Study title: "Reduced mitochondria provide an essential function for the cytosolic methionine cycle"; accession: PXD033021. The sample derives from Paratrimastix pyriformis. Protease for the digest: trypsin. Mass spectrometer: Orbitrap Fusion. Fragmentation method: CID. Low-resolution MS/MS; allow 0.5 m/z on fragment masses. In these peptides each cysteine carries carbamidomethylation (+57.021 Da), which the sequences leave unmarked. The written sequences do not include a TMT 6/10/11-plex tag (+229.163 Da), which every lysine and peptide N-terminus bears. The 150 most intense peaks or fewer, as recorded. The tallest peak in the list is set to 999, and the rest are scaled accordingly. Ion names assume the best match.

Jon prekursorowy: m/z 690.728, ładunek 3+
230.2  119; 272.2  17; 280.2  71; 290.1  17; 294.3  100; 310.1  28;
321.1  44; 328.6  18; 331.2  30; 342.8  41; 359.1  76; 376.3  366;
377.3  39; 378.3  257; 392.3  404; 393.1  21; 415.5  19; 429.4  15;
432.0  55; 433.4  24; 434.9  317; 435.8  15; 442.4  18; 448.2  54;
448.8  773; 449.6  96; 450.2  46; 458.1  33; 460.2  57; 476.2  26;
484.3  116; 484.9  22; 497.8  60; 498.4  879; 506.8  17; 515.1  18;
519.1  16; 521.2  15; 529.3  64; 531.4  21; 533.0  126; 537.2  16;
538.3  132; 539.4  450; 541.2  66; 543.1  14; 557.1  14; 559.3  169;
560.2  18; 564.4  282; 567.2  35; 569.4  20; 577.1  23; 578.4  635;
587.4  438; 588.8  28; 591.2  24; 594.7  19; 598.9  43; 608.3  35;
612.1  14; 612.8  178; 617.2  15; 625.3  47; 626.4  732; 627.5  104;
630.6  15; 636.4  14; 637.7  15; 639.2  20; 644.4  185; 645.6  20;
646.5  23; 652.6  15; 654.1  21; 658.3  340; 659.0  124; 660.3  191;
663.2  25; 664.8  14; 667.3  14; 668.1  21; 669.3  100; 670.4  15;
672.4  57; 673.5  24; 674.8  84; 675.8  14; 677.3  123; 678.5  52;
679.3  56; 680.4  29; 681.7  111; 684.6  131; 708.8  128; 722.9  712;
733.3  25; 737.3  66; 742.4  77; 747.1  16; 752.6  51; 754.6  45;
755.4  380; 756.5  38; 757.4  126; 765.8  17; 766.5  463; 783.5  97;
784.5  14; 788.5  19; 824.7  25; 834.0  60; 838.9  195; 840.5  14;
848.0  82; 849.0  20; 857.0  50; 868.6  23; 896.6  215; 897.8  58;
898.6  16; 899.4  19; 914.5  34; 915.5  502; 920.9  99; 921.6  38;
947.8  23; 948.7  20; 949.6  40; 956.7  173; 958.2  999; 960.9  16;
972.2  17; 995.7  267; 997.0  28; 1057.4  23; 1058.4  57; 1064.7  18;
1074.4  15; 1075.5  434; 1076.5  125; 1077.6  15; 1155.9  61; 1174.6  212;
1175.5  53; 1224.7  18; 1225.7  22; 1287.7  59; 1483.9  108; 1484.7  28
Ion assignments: 376.3 [y1 +K], 539.4 [y2 +Y], 626.4 [y3 +S], 755.4 [y4 +E], 378.3 [y4++], 915.5 [y5 +C], 1075.5 [y6 +C], 538.3 [y6++], 1174.6 [y7 +V], 1287.7 [y8 +I], 644.4 [y8++], 1483.9 [y10 +PV], 742.4 [y10++], 587.4 [b1 +K], 294.3 [b1++], 342.8 [b2++ +P], 783.5 [b3 +V], 392.3 [b3++], 896.6 [b4 +I], 448.8 [b4++], 995.7 [b5 +V], 498.4 [b5++], 578.4 [b6++ +C], 658.3 [b7++ +C], 722.9 [b8++ +E], 766.5 [b9++ +S], 848.0 [b10++ +Y], 608.3 [y3-H2O], 757.4 [b9-H2O++], 838.9 [b10-H2O++], 377.3 [y1 iso1], 627.5 [y3 iso1], 756.5 [y4 iso1], 784.5 [b3 iso1], 1076.5 [y6 iso1], 1175.5 [y7 iso1], 1484.7 [y10 iso1]
Best match: KPVIVCCESYK, secure, 99%
Modified residues: only the fixed ones
Chemical formula: C84[13C]12H159N18[15N]3O24S2
Intensity explained: 61%
Bond coverage: 10 of 10
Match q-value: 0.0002
From protein: Translation initiation factor eIF2B subunit delta (PAPYR_4523, A0ABQ8UJR7)
Taxon: Paratrimastix pyriformis